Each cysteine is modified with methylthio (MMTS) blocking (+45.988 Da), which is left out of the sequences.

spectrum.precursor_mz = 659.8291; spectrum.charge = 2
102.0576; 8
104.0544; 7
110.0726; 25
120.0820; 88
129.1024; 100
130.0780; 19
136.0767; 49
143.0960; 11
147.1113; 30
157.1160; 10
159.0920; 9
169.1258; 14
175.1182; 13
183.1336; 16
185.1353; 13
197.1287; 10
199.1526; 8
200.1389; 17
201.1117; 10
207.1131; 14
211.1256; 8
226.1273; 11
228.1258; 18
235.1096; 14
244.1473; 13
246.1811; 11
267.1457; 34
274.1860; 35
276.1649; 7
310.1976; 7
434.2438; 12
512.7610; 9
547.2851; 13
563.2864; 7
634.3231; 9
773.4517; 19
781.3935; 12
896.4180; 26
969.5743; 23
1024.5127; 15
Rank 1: FFKDFAEGMVK
P(correct): 99%
Elemental formula: C63H91N13O16S | Calculated monoisotopic mass: 1317.6427 Da | Explained intensity: 47% | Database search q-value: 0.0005
What each peak is:
m/z 129.1024: y1-H2O
m/z 120.0820: immonium F
m/z 267.1457: a2
m/z 147.1113: y1
m/z 896.4180: y8
m/z 1024.5127: y9
m/z 781.3935: y7
m/z 434.2438: y4
m/z 246.1811: y2
m/z 634.3231: y6
m/z 512.7610: y9(2+)
m/z 104.0544: immonium M
m/z 563.2864: y5

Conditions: The material is from Solanum tuberosum. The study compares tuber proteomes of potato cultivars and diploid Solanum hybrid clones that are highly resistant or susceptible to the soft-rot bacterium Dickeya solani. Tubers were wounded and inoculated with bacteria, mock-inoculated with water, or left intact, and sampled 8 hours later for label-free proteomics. The sample: material: tuber tissue. Protein digestion was performed with trypsin. Acquisition instrument: Q Exactive.